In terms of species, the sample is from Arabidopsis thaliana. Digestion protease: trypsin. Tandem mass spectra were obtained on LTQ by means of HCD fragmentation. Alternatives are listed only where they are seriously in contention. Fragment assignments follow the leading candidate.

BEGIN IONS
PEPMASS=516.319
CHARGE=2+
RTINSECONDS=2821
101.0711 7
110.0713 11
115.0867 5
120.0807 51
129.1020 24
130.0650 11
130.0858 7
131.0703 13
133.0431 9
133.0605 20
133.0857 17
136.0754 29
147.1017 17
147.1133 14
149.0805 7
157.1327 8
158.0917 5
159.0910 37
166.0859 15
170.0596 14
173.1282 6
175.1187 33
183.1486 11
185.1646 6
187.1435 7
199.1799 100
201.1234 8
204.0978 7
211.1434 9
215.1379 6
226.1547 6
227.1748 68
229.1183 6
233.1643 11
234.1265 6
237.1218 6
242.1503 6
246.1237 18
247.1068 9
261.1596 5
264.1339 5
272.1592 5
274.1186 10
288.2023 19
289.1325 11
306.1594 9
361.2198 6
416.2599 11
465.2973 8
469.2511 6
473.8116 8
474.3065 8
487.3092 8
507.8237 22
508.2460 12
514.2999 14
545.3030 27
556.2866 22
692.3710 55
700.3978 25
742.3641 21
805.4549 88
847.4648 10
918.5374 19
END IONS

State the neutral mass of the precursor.
That works out to 1030.623 Da: (m/z − 1.00728) × 2.

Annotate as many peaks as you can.
* 101.07 = imm. Q
* 120.08 = imm. F
* 158.09 = y1-NH3+
* 175.12 = y1+
* 199.18 = a2+
* 227.17 = b2+
* 233.16 = internal LF-CO
* 242.15 = internal QI
* 261.16 = internal LF
* 288.20 = y2+
* 416.26 = y3+
* 545.30 = y4+
* 692.37 = y5+
* 805.45 = y6+
* 918.54 = y7+

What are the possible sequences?
ILLFEQIR
Match probability: 0.90

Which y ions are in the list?
y1, y2, y3, y4, y5, y6 and y7.

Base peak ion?
That's a2+ at m/z 199.1799, in other words the first 2 residues (IL), charge 1+, minus CO.

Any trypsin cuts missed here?
Missed cleavages: none.